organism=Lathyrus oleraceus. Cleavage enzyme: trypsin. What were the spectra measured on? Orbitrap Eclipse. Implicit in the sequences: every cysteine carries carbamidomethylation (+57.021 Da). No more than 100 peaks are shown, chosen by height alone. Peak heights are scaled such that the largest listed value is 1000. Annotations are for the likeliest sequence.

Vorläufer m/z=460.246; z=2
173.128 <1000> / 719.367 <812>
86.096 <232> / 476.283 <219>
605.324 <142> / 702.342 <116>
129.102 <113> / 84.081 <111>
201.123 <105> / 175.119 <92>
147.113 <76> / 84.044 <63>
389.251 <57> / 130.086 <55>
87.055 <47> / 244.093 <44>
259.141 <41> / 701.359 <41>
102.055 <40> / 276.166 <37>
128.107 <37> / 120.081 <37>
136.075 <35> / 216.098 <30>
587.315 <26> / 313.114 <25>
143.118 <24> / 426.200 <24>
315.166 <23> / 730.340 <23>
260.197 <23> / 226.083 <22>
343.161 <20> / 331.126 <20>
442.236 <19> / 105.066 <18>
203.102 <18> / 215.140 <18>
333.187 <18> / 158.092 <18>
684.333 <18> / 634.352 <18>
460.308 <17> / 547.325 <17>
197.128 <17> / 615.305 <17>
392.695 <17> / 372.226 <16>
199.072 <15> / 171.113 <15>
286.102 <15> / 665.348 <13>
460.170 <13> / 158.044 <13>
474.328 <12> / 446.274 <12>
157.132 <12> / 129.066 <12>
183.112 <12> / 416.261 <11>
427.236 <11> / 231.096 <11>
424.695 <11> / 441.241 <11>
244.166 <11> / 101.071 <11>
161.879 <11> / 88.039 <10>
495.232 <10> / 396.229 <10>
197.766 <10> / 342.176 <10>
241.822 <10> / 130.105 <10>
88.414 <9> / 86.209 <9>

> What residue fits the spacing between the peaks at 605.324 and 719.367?
A gap of 114.043 fits asparagine (N), residue mass 114.043.

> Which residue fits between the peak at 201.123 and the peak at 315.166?
Delta = 114.043; match: asparagine (N) (residue mass 114.043).

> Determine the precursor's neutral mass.
From (m/z − 1.00728) × 2 we get 918.477 Da.

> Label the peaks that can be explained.
ion	m/z
y1 +R	175.119
y2 +T	276.166
y3 +L	389.251
y4 +S	476.283
y5 +E	605.324
y6 +N	719.367
b2 +SI	201.123
b3 +N	315.166
y1-NH3	158.092
y2-NH3	259.141
y3-NH3	372.226
y5-H2O	587.315
y6-H2O	701.359
y6-NH3	702.342
b2-H2O	183.112
b4-H2O	426.200
a2	173.128
int LT-H2O	197.128
int LT	215.140
int NE-CO	216.098
int NE-H2O	226.083
int NE	244.093
int NES-H2O	313.114
int NES	331.126
immonium E-H2O	84.044
immonium L/I	86.096
immonium N	87.055
immonium E	102.055

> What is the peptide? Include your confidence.
  SINESLTR, 99%

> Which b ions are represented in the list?
b2 and b3.

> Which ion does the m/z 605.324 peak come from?
Assignment for m/z 605.324: y5, i.e. the last 5 residues (ESLTR), charge 1+.